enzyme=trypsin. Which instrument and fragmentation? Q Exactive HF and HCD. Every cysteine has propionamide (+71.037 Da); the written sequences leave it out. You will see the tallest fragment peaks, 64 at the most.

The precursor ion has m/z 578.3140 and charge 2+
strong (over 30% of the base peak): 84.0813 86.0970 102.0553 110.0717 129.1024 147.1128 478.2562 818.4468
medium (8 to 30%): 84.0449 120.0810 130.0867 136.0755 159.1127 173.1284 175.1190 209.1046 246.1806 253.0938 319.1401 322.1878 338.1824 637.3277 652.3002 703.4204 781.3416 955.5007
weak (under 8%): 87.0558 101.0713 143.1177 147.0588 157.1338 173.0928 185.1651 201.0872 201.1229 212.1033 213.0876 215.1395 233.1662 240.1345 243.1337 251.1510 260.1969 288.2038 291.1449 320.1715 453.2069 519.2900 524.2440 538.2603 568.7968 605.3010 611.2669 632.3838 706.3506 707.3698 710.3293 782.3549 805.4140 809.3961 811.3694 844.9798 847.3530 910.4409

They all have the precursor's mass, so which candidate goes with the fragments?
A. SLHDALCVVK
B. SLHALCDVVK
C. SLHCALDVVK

Candidate A. Matched b and y fragment ions: 15 for A, 9 for B and 9 for C.

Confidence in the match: 99%
What each peak is: 147.1128 -> y1 | 246.1806 -> y2 | 519.2900 -> y4 | 632.3838 -> y5 | 703.4204 -> y6 | 818.4468 -> y7 | 955.5007 -> y8 | 478.2562 -> y8++ | 201.1229 -> b2 | 338.1824 -> b3 | 453.2069 -> b4 | 524.2440 -> b5 | 637.3277 -> b6 | 811.3694 -> b7 | 910.4409 -> b8 | 129.1024 -> y1-H2O | 130.0867 -> y1-NH3 | 320.1715 -> b3-H2O | 173.1284 -> a2 | 251.1510 -> int. LH | 253.0938 -> int. HD | 84.0813 -> immonium K-NH3 | 86.0970 -> immonium L/I | 110.0717 -> immonium H